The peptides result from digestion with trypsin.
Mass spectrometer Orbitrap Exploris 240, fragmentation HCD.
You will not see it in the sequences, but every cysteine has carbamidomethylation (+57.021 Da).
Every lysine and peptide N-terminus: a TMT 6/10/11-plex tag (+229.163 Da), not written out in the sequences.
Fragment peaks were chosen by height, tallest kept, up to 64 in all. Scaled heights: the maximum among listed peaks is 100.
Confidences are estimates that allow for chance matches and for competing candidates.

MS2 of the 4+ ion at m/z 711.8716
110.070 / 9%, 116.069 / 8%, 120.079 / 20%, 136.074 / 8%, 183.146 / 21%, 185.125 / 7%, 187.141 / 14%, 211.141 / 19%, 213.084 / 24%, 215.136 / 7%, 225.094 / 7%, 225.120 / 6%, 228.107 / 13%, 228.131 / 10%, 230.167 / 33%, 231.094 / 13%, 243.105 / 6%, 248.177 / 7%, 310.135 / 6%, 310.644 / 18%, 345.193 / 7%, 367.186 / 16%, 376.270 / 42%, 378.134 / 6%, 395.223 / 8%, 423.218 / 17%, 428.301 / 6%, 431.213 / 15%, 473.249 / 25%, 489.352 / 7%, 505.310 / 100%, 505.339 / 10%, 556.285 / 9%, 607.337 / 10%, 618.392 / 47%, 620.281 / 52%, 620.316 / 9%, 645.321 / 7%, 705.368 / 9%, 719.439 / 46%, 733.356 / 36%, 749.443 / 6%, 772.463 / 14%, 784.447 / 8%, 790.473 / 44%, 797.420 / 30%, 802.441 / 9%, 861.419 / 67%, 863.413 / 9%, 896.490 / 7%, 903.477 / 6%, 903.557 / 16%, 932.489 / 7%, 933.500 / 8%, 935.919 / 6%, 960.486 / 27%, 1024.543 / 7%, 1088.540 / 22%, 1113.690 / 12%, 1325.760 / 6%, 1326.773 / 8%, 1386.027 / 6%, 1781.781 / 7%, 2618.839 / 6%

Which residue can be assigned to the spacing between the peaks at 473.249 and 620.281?
The distance between the peaks is 147.032, which fits the residue mass of methionine (M) with oxidation, 147.035.

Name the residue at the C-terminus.
Lysine [K].

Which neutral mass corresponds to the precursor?
Take the m/z, subtract 1.00728, multiply what remains by 4, and you get 2843.457 Da.

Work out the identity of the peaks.
183.146 -> internal-PL-CO, 185.125 -> internal-LA, 187.141 -> internal-TL-CO, 211.141 -> internal-PL, 213.084 -> internal-PD, 215.136 -> internal-TL, 228.131 -> internal-QV, 230.167 -> whole tag, 231.094 -> internal-TE, 243.105 -> internal-QN, 310.135 -> internal-PDP, 345.193 -> b1, 376.270 -> y1, 423.218 -> internal-PDPL, 473.249 -> b2, 505.310 -> y2, 556.285 -> b3-CH4SO, 607.337 -> internal-PDPLLA, 618.392 -> y3, 620.281 -> b3, 705.368 -> a4, 719.439 -> y4, 733.356 -> b4, 772.463 -> y5-H2O, 790.473 -> y5, 797.420 -> b5-CH4SO, 861.419 -> b5, 896.490 -> b6-CH4SO, 903.557 -> y6, 932.489 -> a6, 960.486 -> b6, 1024.543 -> b7-CH4SO, 1088.540 -> b7, 1113.690 -> y8, 1325.760 -> y10, 1326.773 -> y10+i

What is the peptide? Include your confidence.
  DQM[Oxidation]LQVQNSTEPDPLLATLEK (99%)